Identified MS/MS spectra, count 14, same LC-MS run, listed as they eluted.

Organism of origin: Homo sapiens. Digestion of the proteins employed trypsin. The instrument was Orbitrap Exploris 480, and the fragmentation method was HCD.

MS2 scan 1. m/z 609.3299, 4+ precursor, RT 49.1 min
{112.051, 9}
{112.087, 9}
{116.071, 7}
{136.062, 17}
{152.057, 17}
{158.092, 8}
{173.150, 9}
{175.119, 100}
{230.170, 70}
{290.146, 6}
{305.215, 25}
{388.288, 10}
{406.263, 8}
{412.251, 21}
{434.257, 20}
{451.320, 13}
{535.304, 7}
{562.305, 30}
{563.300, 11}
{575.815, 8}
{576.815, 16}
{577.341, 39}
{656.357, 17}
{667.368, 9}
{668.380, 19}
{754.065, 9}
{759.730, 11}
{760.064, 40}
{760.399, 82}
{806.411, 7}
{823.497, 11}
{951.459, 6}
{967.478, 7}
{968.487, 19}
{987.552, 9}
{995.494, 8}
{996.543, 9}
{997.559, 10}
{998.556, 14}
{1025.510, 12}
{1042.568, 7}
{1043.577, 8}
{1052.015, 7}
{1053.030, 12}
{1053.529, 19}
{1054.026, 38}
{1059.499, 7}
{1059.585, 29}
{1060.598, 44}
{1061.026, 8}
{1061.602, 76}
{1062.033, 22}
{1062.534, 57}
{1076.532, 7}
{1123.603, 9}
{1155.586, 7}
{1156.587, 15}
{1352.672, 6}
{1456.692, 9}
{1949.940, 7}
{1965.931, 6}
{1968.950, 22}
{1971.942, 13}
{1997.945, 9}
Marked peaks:
  175.119 y1+
  290.146 y2+
  823.497 y4+
  412.251 y4++
  1123.603 y7+
  562.305 y7++
  1352.672 y9+
  434.257 b1+
  563.300 b2+
  656.357 b6++
  806.411 b9++
  754.065 b12+++
  158.092 y1-NH3+
  406.263 a1+
  535.304 a2+
  112.087 R-NH3 immonium
  305.215 intact tag
Proposed peptides:
* [TMTpro]-EESK[TMTpro]NDNADK[TMTpro]TDR (confidence 99%)
Elemental formula: C82[13C]21H171N23[15N]6O37 | Theoretical neutral mass: 2433.2917 Da | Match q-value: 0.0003 | Precursor neutral mass: 2433.290 Da | Order not fixed by the main ion series: S3-K4, N5-D6, N7-D9, K10-T11

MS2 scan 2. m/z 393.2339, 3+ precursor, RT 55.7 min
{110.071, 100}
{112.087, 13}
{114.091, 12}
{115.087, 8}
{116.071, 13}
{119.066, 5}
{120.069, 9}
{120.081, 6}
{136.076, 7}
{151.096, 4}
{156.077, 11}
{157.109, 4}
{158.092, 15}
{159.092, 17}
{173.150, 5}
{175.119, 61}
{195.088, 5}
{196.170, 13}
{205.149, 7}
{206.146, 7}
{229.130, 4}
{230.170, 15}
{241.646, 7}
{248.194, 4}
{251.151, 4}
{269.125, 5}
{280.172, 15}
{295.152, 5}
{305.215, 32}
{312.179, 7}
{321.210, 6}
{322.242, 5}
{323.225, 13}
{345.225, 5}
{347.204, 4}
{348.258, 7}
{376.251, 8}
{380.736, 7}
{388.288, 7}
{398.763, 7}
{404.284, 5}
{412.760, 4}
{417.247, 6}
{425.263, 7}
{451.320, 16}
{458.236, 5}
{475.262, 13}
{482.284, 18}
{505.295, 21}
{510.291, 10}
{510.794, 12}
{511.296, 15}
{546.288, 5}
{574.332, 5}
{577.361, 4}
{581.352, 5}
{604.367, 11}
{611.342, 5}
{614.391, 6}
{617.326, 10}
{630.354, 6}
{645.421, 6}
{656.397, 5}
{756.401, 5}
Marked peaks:
  175.119 y1+
  347.204 y3+
  475.262 y4+
  574.332 y5+
  376.251 b1+
  505.295 b2+
  604.367 b3+
  157.109 y1-H2O+
  158.092 y1-NH3+
  229.130 y2-NH3+
  458.236 y4-NH3+
  348.258 a1+
  112.087 R-NH3 immonium
  305.215 intact tag
Proposed peptides:
* [TMTpro]-AEVVQTAR (confidence 99%)
Elemental formula: C44[13C]7H89N13[15N]2O16 | Theoretical neutral mass: 1176.6787 Da | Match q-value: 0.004 | Precursor neutral mass: 1176.680 Da | Order not fixed by the main ion series: T6-A7

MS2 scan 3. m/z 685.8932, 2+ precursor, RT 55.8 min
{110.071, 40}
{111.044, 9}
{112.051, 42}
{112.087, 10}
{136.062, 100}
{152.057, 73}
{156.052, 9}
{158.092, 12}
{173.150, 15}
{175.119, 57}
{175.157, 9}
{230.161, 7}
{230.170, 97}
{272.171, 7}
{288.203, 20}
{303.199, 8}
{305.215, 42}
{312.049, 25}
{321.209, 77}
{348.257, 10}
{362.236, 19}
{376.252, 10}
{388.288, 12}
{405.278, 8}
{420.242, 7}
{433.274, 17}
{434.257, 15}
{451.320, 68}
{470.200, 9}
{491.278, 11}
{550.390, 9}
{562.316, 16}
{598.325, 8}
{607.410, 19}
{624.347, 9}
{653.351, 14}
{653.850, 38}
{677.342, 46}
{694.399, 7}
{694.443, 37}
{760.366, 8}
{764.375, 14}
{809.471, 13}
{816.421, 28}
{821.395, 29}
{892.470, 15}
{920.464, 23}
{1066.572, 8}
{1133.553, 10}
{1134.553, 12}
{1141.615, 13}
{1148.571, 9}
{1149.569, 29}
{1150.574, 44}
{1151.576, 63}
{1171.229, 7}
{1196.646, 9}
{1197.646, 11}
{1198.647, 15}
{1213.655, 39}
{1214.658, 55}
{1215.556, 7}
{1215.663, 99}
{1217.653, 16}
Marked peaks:
  451.320 y1+
  550.390 y2+
  607.410 y3+
  694.443 y4+
  809.471 y5+
  362.236 b1+
  433.274 b2+
  562.316 b3+
  677.342 b4+
  764.375 b5+
  821.395 b6+
  920.464 b7+
  405.278 a2+
  892.470 a7+
  305.215 intact tag
Proposed peptides:
* [TMTpro]-GAEDSGVK[TMTpro] (confidence 99%)
Elemental formula: C46[13C]14H101N11[15N]4O20 | Theoretical neutral mass: 1369.7698 Da | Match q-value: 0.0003 | Precursor neutral mass: 1369.772 Da | Order not fixed by the main ion series: none

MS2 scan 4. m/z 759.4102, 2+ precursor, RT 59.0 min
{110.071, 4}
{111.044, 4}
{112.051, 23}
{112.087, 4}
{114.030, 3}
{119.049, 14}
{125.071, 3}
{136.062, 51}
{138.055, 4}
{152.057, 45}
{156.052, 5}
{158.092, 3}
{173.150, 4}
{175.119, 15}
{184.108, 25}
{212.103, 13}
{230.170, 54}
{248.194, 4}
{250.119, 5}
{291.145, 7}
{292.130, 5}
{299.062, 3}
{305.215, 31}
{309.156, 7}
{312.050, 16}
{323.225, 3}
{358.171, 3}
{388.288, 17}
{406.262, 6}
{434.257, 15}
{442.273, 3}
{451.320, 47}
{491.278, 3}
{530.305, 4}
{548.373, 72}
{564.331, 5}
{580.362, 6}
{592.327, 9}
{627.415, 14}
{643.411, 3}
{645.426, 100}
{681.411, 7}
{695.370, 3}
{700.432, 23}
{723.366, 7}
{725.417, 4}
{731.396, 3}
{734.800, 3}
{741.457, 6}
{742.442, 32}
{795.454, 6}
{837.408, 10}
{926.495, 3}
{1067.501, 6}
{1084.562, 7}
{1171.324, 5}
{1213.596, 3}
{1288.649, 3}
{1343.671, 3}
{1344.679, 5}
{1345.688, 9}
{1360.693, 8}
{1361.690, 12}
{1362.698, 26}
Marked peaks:
  451.320 y1+
  580.362 y2+
  681.411 y3+
  795.454 y4+
  926.495 y5+
  1084.562 y7+
  434.257 b1+
  491.278 b2+
  592.327 b3+
  723.366 b4+
  837.408 b5+
  1067.501 b7+
  406.262 a1+
  564.331 a3+
  695.370 a4+
  305.215 intact tag
Proposed peptides:
* [TMTpro]-EGTMNTEK[TMTpro] (confidence 99%)
Elemental formula: C51[13C]14H110N12[15N]4O22S | Theoretical neutral mass: 1516.8052 Da | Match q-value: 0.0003 | Precursor neutral mass: 1516.806 Da | Order not fixed by the main ion series: none

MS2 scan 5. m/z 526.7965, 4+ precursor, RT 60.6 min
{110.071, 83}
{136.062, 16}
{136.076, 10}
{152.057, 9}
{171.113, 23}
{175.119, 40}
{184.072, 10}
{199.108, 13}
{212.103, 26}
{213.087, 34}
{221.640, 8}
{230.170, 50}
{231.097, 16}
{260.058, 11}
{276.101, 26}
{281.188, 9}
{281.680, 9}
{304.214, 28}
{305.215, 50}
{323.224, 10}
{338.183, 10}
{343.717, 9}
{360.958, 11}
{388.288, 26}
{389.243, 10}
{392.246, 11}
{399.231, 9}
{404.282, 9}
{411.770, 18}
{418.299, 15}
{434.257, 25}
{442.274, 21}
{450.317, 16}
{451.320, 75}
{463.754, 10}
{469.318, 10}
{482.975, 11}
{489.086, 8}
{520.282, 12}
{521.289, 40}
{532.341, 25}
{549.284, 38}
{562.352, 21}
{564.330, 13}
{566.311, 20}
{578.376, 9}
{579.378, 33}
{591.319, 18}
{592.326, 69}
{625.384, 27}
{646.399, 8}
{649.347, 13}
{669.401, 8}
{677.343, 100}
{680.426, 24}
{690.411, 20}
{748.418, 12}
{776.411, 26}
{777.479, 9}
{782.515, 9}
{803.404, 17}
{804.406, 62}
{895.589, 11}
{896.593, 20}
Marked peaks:
  175.119 y1+
  304.214 y2++
  418.299 b1+
  532.341 b2+
  669.401 b3+
  399.231 b4++
  463.754 b5++
  110.071 H immonium
  305.215 intact tag
Proposed peptides:
* [TMTpro]-LNHQEVVEEDK[TMTpro]R (confidence 90%)
Elemental formula: C78[13C]14H152N22[15N]4O29 | Theoretical neutral mass: 2103.1570 Da | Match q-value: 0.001 | Precursor neutral mass: 2103.157 Da | Order not fixed by the main ion series: V6-D10

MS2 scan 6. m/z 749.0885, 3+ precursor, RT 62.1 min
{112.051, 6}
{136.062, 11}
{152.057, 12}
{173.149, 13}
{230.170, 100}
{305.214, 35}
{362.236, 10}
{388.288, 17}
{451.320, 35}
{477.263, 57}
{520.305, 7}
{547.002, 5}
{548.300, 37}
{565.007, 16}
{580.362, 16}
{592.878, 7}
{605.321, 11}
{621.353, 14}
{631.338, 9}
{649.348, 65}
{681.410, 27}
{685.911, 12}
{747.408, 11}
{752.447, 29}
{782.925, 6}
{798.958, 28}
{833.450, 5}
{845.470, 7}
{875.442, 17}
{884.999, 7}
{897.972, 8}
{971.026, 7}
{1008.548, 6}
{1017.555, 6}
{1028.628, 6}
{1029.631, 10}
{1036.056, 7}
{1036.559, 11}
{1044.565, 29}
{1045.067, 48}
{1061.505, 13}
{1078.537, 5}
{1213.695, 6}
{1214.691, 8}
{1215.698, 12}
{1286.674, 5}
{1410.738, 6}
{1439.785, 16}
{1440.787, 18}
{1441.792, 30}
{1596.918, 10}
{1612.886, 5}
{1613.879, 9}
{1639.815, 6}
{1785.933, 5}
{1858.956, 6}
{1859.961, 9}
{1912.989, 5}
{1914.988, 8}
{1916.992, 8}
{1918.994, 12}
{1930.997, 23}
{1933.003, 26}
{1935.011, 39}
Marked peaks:
  451.320 y1+
  580.362 y2+
  681.410 y3+
  752.447 y4+
  592.878 y5++
  685.911 y7++
  1596.918 y9+
  798.958 y9++
  884.999 y11++
  362.236 b1+
  477.263 b2+
  548.300 b3+
  649.348 b4+
  875.442 b6+
  1061.505 b8+
  747.408 b9++
  782.925 b10++
  833.450 b11++
  897.972 b12++
  631.338 b4-H2O+
  520.305 a3+
  621.353 a4+
  845.470 internal PEGEK[TMTpro]
  305.214 intact tag
Proposed peptides:
* [TMTpro]-GDATPEGEK[TMTpro]ATEK[TMTpro] (confidence 99%)
Elemental formula: C78[13C]21H164N18[15N]6O33 | Theoretical neutral mass: 2244.2419 Da | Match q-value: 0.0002 | Precursor neutral mass: 2244.244 Da | Order not fixed by the main ion series: P5-E6, G7-E8

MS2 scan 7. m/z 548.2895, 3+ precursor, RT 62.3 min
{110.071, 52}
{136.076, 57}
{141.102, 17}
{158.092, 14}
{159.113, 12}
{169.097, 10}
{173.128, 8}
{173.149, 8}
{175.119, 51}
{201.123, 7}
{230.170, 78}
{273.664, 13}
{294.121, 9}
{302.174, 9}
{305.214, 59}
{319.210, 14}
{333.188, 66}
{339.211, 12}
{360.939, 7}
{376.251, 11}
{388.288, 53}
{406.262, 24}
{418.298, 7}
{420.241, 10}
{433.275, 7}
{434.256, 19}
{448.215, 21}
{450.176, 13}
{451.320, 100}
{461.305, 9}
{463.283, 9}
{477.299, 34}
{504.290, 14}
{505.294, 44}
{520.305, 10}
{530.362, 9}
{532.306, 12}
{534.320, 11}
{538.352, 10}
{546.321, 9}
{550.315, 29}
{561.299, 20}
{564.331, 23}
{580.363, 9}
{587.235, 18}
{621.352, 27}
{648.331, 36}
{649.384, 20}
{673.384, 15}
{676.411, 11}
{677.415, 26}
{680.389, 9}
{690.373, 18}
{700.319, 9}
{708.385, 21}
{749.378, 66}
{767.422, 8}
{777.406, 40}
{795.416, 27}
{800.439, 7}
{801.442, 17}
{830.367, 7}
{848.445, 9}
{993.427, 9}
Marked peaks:
  175.119 y1+
  333.188 y3+
  448.215 y4+
  561.299 y5+
  648.331 y6+
  749.378 y7+
  848.445 y8+
  406.262 b1+
  477.299 b2+
  564.331 b3+
  621.352 b4+
  708.385 b5+
  795.416 b6+
  158.092 y1-NH3+
  546.321 b3-H2O+
  690.373 b5-H2O+
  777.406 b6-H2O+
  680.389 a5+
  767.422 a6+
  305.214 intact tag
Proposed peptides:
* [TMTpro]-TASGSSVTSLDGTR (confidence 99%)
Elemental formula: C60[13C]7H116N18[15N]2O27 | Theoretical neutral mass: 1641.8494 Da | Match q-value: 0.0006 | Precursor neutral mass: 1641.847 Da | Order not fixed by the main ion series: G12-T13
Probably mixed in: [TMTpro]-ASSVYEIHC[Carbamidomethyl]DR/3 at m/z 547.61, with y3+ 450.176, b2+ 463.283, b3+ 550.315, y4+ 587.235, b4+ 649.384, y5+ 700.319

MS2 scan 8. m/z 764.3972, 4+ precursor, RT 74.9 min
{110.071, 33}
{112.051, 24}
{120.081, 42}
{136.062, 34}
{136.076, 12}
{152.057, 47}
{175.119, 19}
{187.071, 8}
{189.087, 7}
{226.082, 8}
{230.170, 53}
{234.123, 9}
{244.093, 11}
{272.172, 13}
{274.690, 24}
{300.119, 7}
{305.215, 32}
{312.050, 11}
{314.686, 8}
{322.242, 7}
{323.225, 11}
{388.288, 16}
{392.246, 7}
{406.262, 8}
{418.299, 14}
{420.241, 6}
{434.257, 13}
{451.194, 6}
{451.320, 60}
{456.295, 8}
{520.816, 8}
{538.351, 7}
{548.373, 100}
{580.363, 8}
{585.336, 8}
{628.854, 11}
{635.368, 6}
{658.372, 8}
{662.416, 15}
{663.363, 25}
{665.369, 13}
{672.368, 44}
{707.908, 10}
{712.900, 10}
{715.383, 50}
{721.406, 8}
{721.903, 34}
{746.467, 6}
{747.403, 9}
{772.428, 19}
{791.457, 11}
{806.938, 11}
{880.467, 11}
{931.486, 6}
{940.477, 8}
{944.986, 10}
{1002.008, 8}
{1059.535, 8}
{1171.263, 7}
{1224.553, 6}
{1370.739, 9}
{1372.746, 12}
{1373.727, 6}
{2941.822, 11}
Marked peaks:
  451.320 y1+
  548.373 y2+
  274.690 y2++
  662.416 y3+
  791.457 y4+
  392.246 b1+
  456.295 b3++
  520.816 b4++
  585.336 b5++
  628.854 b6++
  672.368 b7++
  721.903 b8++
  772.428 b9++
  880.467 b11++
  944.986 b12++
  1002.008 b13++
  663.363 b7-H2O++
  712.900 b8-H2O++
  806.938 b10-H2O++
  189.087 internal TS
  226.082 internal EN-H2O
  244.093 internal EN
  120.081 F immonium
  305.215 intact tag
Proposed peptides:
* [TMTpro]-SSK[TMTpro]EESSVTSEENNFENPK[TMTpro] (confidence 99%)
Elemental formula: C111[13C]21H211N27[15N]6O48 | Theoretical neutral mass: 3053.5611 Da | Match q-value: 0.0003 | Precursor neutral mass: 3053.560 Da | Order not fixed by the main ion series: S2-K3, S10-E11, N14-F15

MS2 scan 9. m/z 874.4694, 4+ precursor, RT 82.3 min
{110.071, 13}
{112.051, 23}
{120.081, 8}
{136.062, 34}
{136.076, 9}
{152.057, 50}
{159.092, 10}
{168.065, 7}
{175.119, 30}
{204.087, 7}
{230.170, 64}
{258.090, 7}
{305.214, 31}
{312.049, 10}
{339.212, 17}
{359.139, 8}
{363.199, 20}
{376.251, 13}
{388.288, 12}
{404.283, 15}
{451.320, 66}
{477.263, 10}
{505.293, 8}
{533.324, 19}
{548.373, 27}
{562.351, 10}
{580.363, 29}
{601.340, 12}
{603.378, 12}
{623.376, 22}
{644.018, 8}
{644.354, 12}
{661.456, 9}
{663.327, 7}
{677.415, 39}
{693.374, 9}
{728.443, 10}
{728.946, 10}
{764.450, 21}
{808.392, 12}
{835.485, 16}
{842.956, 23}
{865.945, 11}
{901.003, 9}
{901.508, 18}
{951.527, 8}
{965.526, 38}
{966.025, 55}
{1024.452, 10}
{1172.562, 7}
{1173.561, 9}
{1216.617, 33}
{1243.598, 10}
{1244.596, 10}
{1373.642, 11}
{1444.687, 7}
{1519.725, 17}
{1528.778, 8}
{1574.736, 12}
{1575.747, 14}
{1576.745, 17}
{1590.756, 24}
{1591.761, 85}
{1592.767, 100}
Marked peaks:
  451.320 y1+
  580.363 y2+
  677.415 y3+
  339.212 y3++
  764.450 y4+
  835.485 y5+
  623.376 b5++
  728.443 b7++
  901.003 b10++
  965.526 b11++
  644.018 b11+++
  562.351 y2-H2O+
  359.139 internal PC[Carbamidomethyl]T
  110.071 H immonium
  305.214 intact tag
  644.354 b11+++ iso1
  728.946 b7++ iso1
  901.508 b10++ iso1
  966.025 b11++ iso1
Proposed peptides:
* [TMTpro]-HIK[TMTpro]EEPLSEEEPC[Carbamidomethyl]TSTAIASPEK[TMTpro] (confidence 90%)
Elemental formula: C133[13C]21H251N31[15N]6O51S | Theoretical neutral mass: 3493.8432 Da | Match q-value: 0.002 | Precursor neutral mass: 3493.848 Da | Order not fixed by the main ion series: H1-E5, P6-L7, S8-E10, P12-I18

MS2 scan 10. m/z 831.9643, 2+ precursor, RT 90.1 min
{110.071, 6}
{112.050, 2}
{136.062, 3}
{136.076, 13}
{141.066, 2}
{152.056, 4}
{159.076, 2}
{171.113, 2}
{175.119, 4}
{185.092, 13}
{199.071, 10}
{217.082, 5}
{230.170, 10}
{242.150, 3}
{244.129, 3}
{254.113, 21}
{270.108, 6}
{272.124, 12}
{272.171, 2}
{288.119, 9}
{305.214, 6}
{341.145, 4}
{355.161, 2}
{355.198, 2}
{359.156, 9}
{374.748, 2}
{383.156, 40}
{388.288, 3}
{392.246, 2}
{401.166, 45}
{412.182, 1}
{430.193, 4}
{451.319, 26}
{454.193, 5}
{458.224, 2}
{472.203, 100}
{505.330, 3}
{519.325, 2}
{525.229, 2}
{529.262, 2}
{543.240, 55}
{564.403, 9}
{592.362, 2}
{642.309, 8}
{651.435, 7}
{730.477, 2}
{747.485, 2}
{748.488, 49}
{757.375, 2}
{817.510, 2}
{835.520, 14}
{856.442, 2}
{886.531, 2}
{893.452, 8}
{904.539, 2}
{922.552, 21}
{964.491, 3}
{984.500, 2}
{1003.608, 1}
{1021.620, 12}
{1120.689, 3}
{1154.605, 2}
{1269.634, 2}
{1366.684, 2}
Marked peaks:
  451.319 y1+
  564.403 y2+
  651.435 y3+
  748.488 y4+
  835.520 y5+
  922.552 y6+
  1021.620 y7+
  1120.689 y8+
  185.092 b2+
  272.124 b3+
  401.166 b4+
  472.203 b5+
  543.240 b6+
  642.309 b7+
  730.477 y4-H2O+
  817.510 y5-H2O+
  904.539 y6-H2O+
  1003.608 y7-H2O+
  254.113 b3-H2O+
  383.156 b4-H2O+
  454.193 b5-H2O+
  525.229 b6-H2O+
  244.129 a3+
  141.066 internal AS-H2O
  159.076 internal AS
  171.113 internal AV
  199.071 internal SE-H2O
  217.082 internal SE
  242.150 internal AAV
  270.108 internal ASE-H2O
  288.119 internal ASE
  359.156 internal ASEA
  305.214 intact tag
Proposed peptides:
* [Acetyl]-AASEAAVVSSPSLK[TMTpro] (confidence 99%)
Elemental formula: C66[13C]7H124N16[15N]2O25 | Theoretical neutral mass: 1661.9161 Da | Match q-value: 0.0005 | Precursor neutral mass: 1661.914 Da | Order not fixed by the main ion series: A1-A2

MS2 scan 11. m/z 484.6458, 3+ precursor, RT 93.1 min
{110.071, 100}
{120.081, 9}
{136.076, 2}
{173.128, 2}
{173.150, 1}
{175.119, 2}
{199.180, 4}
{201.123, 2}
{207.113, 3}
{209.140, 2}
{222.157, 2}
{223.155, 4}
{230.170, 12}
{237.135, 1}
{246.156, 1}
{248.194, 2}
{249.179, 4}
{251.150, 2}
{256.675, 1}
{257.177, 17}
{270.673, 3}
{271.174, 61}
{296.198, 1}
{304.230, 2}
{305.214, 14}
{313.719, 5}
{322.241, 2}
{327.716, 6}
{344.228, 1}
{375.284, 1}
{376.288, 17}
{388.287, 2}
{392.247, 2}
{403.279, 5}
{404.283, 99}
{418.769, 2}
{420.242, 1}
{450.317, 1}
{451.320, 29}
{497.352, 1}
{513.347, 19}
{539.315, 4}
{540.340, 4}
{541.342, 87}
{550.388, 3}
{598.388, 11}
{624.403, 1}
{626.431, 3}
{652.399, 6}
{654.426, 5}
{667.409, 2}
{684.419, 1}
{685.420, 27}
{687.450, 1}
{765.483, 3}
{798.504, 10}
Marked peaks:
  451.320 y1+
  598.388 y2+
  685.420 y3+
  798.504 y4+
  404.283 b1+
  541.342 b2+
  271.174 b2++
  654.426 b3+
  327.716 b3++
  667.409 y3-H2O+
  418.769 b5-H2O++
  376.288 a1+
  513.347 a2+
  626.431 a3+
  173.128 internal IS-CO
  201.123 internal IS
  223.155 internal HI-CO
  251.150 internal HI
  110.071 H immonium
  120.081 F immonium
  305.214 intact tag
Proposed peptides:
* [TMTpro]-VHIISFK[TMTpro] (confidence 99%)
Elemental formula: C57[13C]14H116N12[15N]4O15 | Theoretical neutral mass: 1450.9157 Da | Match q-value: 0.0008 | Precursor neutral mass: 1450.916 Da | Order not fixed by the main ion series: none

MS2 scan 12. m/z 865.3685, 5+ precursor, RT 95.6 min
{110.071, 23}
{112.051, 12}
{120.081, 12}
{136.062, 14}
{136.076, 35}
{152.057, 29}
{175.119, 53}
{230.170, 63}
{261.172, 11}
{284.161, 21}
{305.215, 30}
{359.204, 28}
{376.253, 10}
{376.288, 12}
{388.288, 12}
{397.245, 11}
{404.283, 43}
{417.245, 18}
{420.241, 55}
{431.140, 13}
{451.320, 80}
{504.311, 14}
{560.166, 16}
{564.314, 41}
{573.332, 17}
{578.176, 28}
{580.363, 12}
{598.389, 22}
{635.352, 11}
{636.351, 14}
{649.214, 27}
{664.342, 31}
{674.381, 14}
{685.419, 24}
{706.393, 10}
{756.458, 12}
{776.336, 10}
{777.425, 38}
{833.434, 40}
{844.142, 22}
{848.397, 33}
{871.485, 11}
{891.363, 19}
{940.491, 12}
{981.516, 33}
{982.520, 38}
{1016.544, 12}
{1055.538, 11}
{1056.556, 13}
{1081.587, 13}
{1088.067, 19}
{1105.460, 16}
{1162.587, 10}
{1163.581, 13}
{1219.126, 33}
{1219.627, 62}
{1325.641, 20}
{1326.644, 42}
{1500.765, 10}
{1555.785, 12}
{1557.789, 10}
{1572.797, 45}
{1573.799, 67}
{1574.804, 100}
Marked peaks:
  175.119 y1+
  359.204 y3+
  776.336 y6+
  891.363 y7+
  1105.460 y9+
  376.253 b1+
  504.311 b2+
  664.342 b3+
  777.425 b4+
  940.491 b5+
  636.351 a3+
  120.081 F immonium
  136.076 Y immonium
  305.215 intact tag
Proposed peptides:
* [TMTpro]-AQC[Carbamidomethyl]IYTGGSSYTC[Carbamidomethyl]SC[Carbamidomethyl]LPGFSGDGQAC[Carbamidomethyl]QDVDEC[Carbamidomethyl]QPSR (confidence 90%)
Elemental formula: C169[13C]7H269N49[15N]2O66S5 | Theoretical neutral mass: 4321.8040 Da | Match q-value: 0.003 | Precursor neutral mass: 4321.806 Da | Order not fixed by the main ion series: T6-Q27, D28-V29, E31-Q33, P34-S35

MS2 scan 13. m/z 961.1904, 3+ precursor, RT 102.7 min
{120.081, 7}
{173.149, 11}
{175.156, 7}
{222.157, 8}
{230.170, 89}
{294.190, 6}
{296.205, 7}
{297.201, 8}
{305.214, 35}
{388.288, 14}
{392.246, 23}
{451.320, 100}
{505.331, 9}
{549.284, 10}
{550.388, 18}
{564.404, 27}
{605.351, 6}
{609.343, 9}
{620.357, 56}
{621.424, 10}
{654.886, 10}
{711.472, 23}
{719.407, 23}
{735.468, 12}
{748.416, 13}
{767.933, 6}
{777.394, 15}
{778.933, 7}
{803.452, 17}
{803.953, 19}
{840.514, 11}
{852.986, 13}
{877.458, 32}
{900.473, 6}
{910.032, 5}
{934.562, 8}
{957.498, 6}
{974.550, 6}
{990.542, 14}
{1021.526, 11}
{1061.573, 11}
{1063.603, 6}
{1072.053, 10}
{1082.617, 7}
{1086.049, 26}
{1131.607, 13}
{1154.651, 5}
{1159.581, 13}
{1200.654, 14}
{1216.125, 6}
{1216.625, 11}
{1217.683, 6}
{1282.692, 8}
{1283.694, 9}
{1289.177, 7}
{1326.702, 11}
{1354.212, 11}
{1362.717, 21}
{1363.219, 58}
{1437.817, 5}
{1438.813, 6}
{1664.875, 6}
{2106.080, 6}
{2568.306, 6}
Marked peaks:
  451.320 y1+
  564.404 y2+
  711.472 y3+
  840.514 y4+
  1082.617 y6+
  1664.875 y11+
  1131.607 y16++
  392.246 b1+
  505.331 b2+
  620.357 b3+
  748.416 b4+
  877.458 b5+
  990.542 b6+
  1061.573 b7+
  1217.683 b8+
  609.343 b8++
  778.933 b11++
  900.473 b13++
  957.498 b14++
  1021.526 b15++
  1086.049 b16++
  1159.581 b17++
  1216.125 b18++
  1200.654 b8-NH3+
  120.081 F immonium
  305.214 intact tag
  1216.625 b18++ iso1
Proposed peptides:
* [TMTpro]-SLDQEIARPLENENQEFLK[TMTpro] (confidence 99%)
Elemental formula: C114[13C]14H207N29[15N]4O41 | Theoretical neutral mass: 2880.5478 Da | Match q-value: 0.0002 | Precursor neutral mass: 2880.549 Da | Order not fixed by the main ion series: P9-E11, N12-E13
Probably mixed in: [TMTpro]-EDLDK[TMTpro]VEPAVIEAQNAVK[TMTpro]/3 at m/z 960.89, with b2+ 549.284, y2+ 550.388, y3+ 621.424, y4+ 735.468, b4+ 777.394, y6+ 934.562, y7+ 1063.603, b7+ 1437.817

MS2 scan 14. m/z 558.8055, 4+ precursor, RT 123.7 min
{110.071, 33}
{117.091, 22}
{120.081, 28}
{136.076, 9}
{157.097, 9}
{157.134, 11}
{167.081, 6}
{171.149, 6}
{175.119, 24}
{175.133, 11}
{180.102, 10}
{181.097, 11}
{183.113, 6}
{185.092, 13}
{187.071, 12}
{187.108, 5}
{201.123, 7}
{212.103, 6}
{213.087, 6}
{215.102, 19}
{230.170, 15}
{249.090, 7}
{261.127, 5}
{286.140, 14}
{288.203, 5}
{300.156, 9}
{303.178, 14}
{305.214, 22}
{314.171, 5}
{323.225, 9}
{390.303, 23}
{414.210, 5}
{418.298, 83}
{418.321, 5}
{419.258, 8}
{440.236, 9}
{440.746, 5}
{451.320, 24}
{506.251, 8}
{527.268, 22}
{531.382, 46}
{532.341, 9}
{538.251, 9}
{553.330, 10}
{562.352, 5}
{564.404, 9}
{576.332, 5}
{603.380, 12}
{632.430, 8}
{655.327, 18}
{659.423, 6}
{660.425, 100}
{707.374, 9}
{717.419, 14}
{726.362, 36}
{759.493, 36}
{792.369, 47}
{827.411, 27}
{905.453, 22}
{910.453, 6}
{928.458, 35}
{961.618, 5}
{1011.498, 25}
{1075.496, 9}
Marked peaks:
  175.119 y1+
  303.178 y2+
  440.236 y3+
  527.268 y4+
  655.327 y5+
  726.362 y6+
  827.411 y7+
  414.210 y7++
  928.458 y8+
  1075.496 y9+
  538.251 y9++
  418.298 b1+
  531.382 b2+
  660.425 b3+
  759.493 b4+
  910.453 y8-H2O+
  1011.498 y9-CH4SO+
  506.251 y9-CH4SO++
  390.303 a1+
  632.430 a3+
  187.071 internal DA
  187.108 internal VD-CO
  215.102 internal VD
  249.090 internal M[Oxidation]T
  261.127 internal IM[Oxidation]
  286.140 internal VDA
  300.156 internal DAI
  314.171 internal VVD
  110.071 H immonium
  305.214 intact tag
Proposed peptides:
* [TMTpro]-IIEVVDAIM[Oxidation]TTAQSHQR (confidence 99%)
Elemental formula: C89[13C]7H163N25[15N]2O31S | Theoretical neutral mass: 2231.1905 Da | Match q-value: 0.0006 | Precursor neutral mass: 2231.193 Da | Order not fixed by the main ion series: V5-I8